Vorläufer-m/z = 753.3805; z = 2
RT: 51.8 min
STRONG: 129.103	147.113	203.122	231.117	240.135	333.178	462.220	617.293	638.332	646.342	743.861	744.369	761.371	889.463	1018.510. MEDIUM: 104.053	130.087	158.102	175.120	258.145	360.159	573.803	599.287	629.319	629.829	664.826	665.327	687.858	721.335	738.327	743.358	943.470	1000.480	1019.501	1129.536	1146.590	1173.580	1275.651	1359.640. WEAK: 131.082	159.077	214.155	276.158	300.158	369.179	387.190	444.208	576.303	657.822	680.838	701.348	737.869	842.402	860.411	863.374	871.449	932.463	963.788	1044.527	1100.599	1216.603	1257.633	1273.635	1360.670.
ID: MVEKEKDALEGEK - 99%
Modifications: none | Elemental formula: C63H108N16O24S | Precursor mass error: +1.4 ppm | From protein: Structural maintenance of chromosomes protein 4 (SMC4, Q9NTJ3)
Assigned peaks:
* 104.053 = Imm-M
* 129.103 = y1-H2O
* 130.087 = y1-NH3
* 147.113 = y1
* 203.122 = a2
* 231.117 = b2
* 258.145 = y2-H2O
* 276.158 = y2
* 300.158 = DAL internal
* 333.178 = y3
* 360.159 = b3
* 369.179 = EKE-H2O internal
* 387.190 = EKE internal
* 444.208 = y4-H2O
* 462.220 = y4
* 573.803 = y10(2+)
* 599.287 = b5-H2O
* 617.293 = b5
* 629.319 = y6-NH3
* 638.332 = y11(2+)
* 646.342 = y6
* 687.858 = y12(2+)
* 743.358 = y7-H2O
* 744.369 = precursor-H2O(2+)
* 761.371 = y7
* 842.402 = b7-H2O
* 860.411 = b7
* 871.449 = y8-H2O
* 889.463 = y8
* 1000.480 = y9-H2O
* 1018.510 = y9
* 1044.527 = b9
* 1146.590 = y10
* 1173.580 = b10
* 1257.633 = y11-H2O
* 1275.651 = y11
* 1359.640 = b12

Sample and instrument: Derived from Homo sapiens. Conditions of this sample: material: cell line; strain: PEO1. Enzymatic digestion was performed using trypsin. The fragmentation method was HCD.